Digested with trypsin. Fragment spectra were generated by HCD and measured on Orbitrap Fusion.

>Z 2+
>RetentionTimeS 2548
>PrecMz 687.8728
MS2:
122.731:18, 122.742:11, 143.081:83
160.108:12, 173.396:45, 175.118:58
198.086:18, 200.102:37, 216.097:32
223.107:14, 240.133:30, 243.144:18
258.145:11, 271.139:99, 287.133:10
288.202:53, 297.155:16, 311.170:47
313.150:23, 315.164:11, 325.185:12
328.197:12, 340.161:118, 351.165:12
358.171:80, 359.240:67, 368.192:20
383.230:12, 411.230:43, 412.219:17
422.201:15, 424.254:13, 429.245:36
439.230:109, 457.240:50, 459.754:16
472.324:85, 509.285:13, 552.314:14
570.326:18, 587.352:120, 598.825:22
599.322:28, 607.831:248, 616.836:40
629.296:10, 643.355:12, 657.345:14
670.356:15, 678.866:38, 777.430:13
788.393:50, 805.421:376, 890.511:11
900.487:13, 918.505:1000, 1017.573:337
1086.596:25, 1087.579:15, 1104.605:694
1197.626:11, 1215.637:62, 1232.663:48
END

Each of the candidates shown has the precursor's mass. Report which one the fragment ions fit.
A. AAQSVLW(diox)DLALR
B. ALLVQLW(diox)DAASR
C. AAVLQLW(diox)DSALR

It's A: AAQSVLW(diox)DLALR.

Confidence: good
Identified fragments: 143.081 -> b2, 175.118 -> y1, 198.086 -> internal QS-H2O, 200.102 -> internal AQ, 216.097 -> internal QS, 243.144 -> a3, 271.139 -> b3, 287.133 -> internal AQS, 288.202 -> y2, 297.155 -> internal QSV-H2O, 315.164 -> internal QSV, 340.161 -> b4-H2O, 358.171 -> b4, 359.240 -> y3, 429.245 -> a5, 439.230 -> b5-H2O, 457.240 -> b5, 459.754 -> y7++, 472.324 -> y4, 509.285 -> y8++, 552.314 -> b6-H2O, 570.326 -> b6, 587.352 -> y5, 607.831 -> y10-H2O++, 616.836 -> y10++, 643.355 -> y11-H2O++, 678.866 -> precursor-H2O++, 788.393 -> b7, 805.421 -> y6, 900.487 -> y7-H2O, 918.505 -> y7, 1017.573 -> y8, 1086.596 -> y9-H2O, 1087.579 -> y9-NH3, 1104.605 -> y9, 1215.637 -> y10-NH3, 1232.663 -> y10